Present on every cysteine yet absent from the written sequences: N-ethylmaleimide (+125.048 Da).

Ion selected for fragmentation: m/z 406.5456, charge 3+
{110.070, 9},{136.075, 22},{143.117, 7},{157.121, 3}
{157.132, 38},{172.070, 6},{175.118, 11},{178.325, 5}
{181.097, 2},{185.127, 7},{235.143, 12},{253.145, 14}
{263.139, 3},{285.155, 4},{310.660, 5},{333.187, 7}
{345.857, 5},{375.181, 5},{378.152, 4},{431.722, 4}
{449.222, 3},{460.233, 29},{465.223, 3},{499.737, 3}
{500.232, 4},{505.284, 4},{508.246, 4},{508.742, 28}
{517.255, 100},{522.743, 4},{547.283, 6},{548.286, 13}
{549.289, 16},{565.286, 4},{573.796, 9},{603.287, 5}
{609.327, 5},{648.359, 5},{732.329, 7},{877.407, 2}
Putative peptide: ALNGLEDSSRR, 99%
Mods: none; Theoretical neutral mass: 1216.6160 Da; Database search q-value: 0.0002; Observed mass: 1216.615 Da; Stretches of unproven order: S8-R10
Identified fragments:
a2: 157.132
NG internal: 172.070
y1: 175.118
b2: 185.127
y4++: 253.145
LNG internal: 285.155
y5++: 310.660
y6++: 375.181
y7++: 431.722
y8++: 460.233
y4: 505.284
y9-H2O++: 508.246
y9-NH3++: 508.742
y9++: 517.255
y10-NH3++: 565.286
y10++: 573.796
y5-NH3: 603.287
y6-NH3: 732.329

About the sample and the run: Species in the dataset: Yarrowia lipolytica and Rhodotorula toruloides. Sample conditions: strain: IFO0880; material: cells; method: label-free data-dependent acquisition, Orbitrap Fusion Lumos. enzyme=trypsin. Fragmentation: HCD.